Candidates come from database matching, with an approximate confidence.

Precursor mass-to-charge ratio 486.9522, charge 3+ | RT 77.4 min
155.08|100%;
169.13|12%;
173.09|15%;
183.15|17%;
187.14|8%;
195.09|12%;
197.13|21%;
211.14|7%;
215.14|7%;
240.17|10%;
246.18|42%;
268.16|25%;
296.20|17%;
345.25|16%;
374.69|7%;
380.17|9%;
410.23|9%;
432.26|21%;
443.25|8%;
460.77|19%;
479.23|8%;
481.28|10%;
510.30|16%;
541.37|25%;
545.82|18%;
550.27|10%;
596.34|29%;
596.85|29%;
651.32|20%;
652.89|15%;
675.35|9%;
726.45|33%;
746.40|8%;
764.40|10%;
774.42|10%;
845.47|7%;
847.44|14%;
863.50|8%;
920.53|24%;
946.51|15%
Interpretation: GPLTAVGHGQPVVVK, very strong
PTMs: none; Protein's organism: Pseudomonas aeruginosa; Precursor neutral mass: 1457.835 Da; Residues whose order the peaks leave open: G1-P2, G9-Q10, P11-V12, V14-K15
Fragment annotation: 246.18 y2, 345.25 y3, 541.37 y5, 726.45 y7, 863.50 y8, 432.26 y8++, 920.53 y9, 460.77 y9++, 510.30 y10++, 545.82 y11++, 652.89 y13++, 155.08 b2, 268.16 b3, 596.34 b7, 240.17 a3, 481.28 prec-NH3+++, 169.13 int PV-CO, 173.09 int TA, 183.15 int PL-CO, 187.14 int LT-CO, 195.09 int GH, 197.13 int PV, 211.14 int PL, 215.14 int LT, 296.20 int PVV, 380.17 int GHGQ

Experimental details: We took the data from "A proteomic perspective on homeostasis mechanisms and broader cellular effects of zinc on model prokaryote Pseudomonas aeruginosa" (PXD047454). Sample species: Pseudomonas aeruginosa PAO1. Sample details: material: cells; medium: M9 minimal medium; time: 16 h (mid-log phase). The protein sample was treated with trypsin for digestion. Analysis was carried out on Q Exactive.